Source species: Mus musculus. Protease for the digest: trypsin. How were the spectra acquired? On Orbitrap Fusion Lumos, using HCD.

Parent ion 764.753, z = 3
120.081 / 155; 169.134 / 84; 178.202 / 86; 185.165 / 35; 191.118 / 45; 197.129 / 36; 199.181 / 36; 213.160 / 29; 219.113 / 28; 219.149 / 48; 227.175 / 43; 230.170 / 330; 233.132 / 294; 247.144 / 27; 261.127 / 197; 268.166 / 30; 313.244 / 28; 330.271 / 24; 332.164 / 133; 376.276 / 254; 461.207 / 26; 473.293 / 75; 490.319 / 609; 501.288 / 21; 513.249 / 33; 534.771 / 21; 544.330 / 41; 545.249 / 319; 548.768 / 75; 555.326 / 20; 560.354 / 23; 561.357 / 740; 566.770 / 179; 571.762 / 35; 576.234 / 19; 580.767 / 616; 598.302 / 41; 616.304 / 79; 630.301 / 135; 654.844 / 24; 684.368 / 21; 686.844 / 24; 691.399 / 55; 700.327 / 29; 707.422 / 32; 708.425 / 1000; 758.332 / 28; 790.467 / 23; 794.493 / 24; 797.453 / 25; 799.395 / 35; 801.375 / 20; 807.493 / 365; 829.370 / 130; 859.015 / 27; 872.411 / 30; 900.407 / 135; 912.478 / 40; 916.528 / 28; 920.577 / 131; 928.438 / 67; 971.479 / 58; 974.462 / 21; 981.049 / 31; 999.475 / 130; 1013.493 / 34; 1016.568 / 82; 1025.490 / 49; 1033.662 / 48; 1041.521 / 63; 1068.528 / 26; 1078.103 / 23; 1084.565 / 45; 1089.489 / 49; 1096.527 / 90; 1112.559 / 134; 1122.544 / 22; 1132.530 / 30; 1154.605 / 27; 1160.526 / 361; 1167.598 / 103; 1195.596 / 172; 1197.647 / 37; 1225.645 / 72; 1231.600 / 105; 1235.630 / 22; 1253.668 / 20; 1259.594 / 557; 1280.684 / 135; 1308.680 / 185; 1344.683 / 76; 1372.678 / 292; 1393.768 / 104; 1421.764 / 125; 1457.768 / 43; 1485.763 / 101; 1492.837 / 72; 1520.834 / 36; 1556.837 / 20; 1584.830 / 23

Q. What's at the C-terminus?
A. That is lysine (K).

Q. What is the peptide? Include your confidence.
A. M[Oxidation]LAEDELRDAVLLVFANK[TMT6plex] (99%)

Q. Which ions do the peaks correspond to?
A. 120.081 (imm(F)), 185.165 (int. VL-CO), 191.118 (int. FA-CO), 197.129 (b2-CH4SO), 199.181 (int. LL-CO), 213.160 (int. VL), 219.113 (int. FA), 219.149 (int. VF-CO), 227.175 (int. LL), 230.170 (whole tag), 233.132 (a2), 247.144 (int. VF), 261.127 (b2), 268.166 (b3-CH4SO), 332.164 (b3), 376.276 (y1), 461.207 (b4), 473.293 (y2-NH3), 490.319 (y2), 544.330 (y3-NH3), 545.249 (b9²⁺), 561.357 (y3), 571.762 (b10-H2O²⁺), 576.234 (b5), 580.767 (b10²⁺), 630.301 (b11²⁺), 686.844 (b12²⁺), 691.399 (y4-NH3), 708.425 (y4), 790.467 (y5-NH3), 794.493 (y12²⁺), 807.493 (y5), 859.015 (y13²⁺), 916.528 (y14²⁺), 920.577 (y6), 974.462 (b8), 981.049 (y15²⁺), 1016.568 (y16²⁺), 1025.490 (b9-CH4SO), 1033.662 (y7), 1089.489 (b9), 1096.527 (b10-CH4SO), 1132.530 (a10), 1160.526 (b10), 1195.596 (b11-CH4SO), 1231.600 (a11), 1259.594 (b11), 1308.680 (b12-CH4SO), 1344.683 (a12), 1372.678 (b12), 1421.764 (b13-CH4SO), 1457.768 (a13), 1485.763 (b13), 1520.834 (b14-CH4SO), 1556.837 (a14), 1584.830 (b14)

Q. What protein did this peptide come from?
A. ADP-ribosylation factor 1 (Arf1, P84078), residues 110 to 127; it is shared, with other genes numbering 1.

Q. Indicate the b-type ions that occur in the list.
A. b2, b3, b4, b5, b8, b9, b10, b11, b12, b13 and b14.

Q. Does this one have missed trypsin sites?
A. Yes; the enzyme missed 1, after R8.